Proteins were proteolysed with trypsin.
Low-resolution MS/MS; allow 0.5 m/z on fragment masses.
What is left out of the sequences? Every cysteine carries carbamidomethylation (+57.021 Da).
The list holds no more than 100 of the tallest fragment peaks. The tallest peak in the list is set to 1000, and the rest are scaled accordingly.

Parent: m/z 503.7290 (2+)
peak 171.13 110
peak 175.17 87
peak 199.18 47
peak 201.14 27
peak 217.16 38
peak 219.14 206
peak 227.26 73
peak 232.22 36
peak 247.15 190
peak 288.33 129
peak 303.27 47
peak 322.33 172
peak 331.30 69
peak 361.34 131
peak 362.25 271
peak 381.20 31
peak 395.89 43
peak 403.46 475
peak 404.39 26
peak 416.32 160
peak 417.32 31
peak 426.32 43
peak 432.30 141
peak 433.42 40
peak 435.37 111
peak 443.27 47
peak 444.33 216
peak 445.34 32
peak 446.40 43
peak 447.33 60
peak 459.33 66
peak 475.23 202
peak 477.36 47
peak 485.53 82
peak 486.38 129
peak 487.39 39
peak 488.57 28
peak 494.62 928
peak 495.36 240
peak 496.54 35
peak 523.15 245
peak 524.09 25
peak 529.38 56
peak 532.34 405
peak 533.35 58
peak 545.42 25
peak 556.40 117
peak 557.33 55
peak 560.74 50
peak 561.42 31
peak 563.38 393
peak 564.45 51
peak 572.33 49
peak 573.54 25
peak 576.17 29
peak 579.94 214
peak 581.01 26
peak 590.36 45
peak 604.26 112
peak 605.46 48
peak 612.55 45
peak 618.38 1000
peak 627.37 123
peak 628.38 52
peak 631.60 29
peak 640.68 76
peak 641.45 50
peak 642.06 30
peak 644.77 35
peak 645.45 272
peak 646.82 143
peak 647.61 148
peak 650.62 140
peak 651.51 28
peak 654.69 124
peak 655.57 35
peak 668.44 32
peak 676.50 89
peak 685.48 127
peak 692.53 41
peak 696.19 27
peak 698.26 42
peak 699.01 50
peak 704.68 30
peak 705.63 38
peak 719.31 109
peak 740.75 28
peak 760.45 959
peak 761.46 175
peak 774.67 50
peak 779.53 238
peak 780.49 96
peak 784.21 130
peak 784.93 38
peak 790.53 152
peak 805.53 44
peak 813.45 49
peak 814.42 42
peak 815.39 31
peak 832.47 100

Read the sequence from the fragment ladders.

The precursor appears at m/z 503.7290 with charge 2+; its neutral mass is 1005.443 Da.

y series read C-terminus first; origin at water plus a proton (19.018):
y1 175.17: +156.15 = R
y2 288.33: +113.16 = L/I
y3 403.46: +115.13 = D
y4 532.34: +128.88 = E
y5 645.45: +113.11 = L/I
y6 760.45: +115.00 = D
The last y ion falls 246.00 short of MH+, which corresponds to a gap, perhaps D + M, or F + V, or M(+15.99) + V

In the b series, reading runs from the N-terminus and begins at a proton (1.007):
b2 247.15: +246.14 = a gap, perhaps D + M, or F + V, or M(+15.99) + V
b3 362.25: +115.10 = D
b4 475.23: +112.98 = L/I
b5 604.26: +129.03 = E
b6 719.31: +115.05 = D
b7 832.47: +113.16 = L/I
Last b -> MH+ - H2O (whole peptide): 155.97 = R

From these steps alone: (246.14 Da)DLEDLR. L = Leu or Ile.

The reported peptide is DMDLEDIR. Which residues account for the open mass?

Gap 246.14 -> DM (246.067)
Peptide mass: 1005.444 Da (calculated).

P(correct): 99%
Matched peaks: {"175.17": "y1", "219.14": "a2", "247.15": "b2", "288.33": "y2", "362.25": "b3", "403.46": "y3", "404.39": "y3+i", "475.23": "b4", "494.62": "precursor-H2O^2", "532.34": "y4", "533.35": "y4+i", "604.26": "b5", "605.46": "b5+i", "627.37": "y5-H2O", "645.45": "y5", "719.31": "b6", "760.45": "y6", "761.46": "y6+i", "832.47": "b7"}